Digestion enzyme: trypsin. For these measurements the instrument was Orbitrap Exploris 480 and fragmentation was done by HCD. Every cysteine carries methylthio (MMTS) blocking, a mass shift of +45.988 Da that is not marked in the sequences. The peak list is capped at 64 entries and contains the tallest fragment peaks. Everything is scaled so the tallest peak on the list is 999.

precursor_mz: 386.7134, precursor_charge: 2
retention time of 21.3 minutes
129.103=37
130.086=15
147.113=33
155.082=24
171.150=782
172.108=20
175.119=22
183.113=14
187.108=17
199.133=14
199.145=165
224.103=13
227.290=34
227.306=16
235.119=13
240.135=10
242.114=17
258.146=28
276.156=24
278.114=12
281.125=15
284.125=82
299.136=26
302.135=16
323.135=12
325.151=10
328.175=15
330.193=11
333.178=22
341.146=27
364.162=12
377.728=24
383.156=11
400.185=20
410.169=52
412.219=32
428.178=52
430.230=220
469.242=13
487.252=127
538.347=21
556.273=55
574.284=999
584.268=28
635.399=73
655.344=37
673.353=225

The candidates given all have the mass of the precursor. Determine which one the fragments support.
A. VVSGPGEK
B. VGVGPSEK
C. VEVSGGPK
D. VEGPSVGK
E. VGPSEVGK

The answer is VVSGPGEK, option A. The matched b and y ions number 8 for A, 3 for B, 2 for C, 2 for D and 2 for E.

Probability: 99%
Peaks accounted for: 129.103 y1-H2O+; 130.086 y1-NH3+; 147.113 y1+; 155.082 internal-GP; 171.150 a2+; 187.108 internal-VS; 199.145 b2+; 224.103 internal-SGP-H2O; 242.114 internal-SGP; 258.146 y2-H2O+; 276.156 y2+; 284.125 internal-PGE; 299.136 internal-SGPG; 328.175 y7-H2O++; 333.178 y3+; 341.146 internal-GPGE; 412.219 y4-H2O+; 430.230 y4+; 469.242 y5-H2O+; 487.252 y5+; 556.273 y6-H2O+; 574.284 y6+; 655.344 y7-H2O+; 673.353 y7+